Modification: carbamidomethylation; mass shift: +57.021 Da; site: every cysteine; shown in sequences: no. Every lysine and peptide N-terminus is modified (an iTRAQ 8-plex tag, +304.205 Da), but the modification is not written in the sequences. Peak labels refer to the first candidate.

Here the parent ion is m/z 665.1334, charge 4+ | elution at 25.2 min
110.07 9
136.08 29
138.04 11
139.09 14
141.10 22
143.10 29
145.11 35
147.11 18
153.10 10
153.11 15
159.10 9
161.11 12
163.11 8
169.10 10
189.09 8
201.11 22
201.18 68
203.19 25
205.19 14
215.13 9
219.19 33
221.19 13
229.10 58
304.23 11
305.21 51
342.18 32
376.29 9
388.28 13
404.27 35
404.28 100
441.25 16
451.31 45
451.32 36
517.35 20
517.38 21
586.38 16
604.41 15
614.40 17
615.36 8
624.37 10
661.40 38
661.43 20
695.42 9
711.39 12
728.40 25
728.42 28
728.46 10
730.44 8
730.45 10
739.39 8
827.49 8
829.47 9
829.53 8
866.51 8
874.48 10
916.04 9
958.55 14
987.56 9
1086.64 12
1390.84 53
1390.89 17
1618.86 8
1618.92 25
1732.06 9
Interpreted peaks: y1 +K = 451.32; y3 +NY = 728.42; y4 +V = 827.49; b1 +V = 404.28; b3 +IS = 604.41; b4 +G = 661.43; b7 +PAE = 958.55; b8 +K = 1390.84; b10 +PM = 1618.92; b11(2+) +I = 866.51; b12(2+) +V = 916.04; y3-17 = 711.39; b3-18 = 586.38; a1 = 376.29; PMI internal = 342.18; PMIV internal = 441.25; KPM internal = 661.40; PAEK internal = 730.44; imm Y = 136.08; whole tag = 305.21
Proposed peptide: VISGPAEKPMIVVNYK (99%)
Modified residues: only the fixed ones
Molecular formula: C101[13C]21H205N28[15N]3O31S
Precursor mass error: -26.7 ppm
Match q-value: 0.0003
Organism: Arachis hypogaea

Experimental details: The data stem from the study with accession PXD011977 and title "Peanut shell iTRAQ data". Sample species: Arachis hypogaea. Digestion was done with trypsin. The peptides were measured on TripleTOF 5600.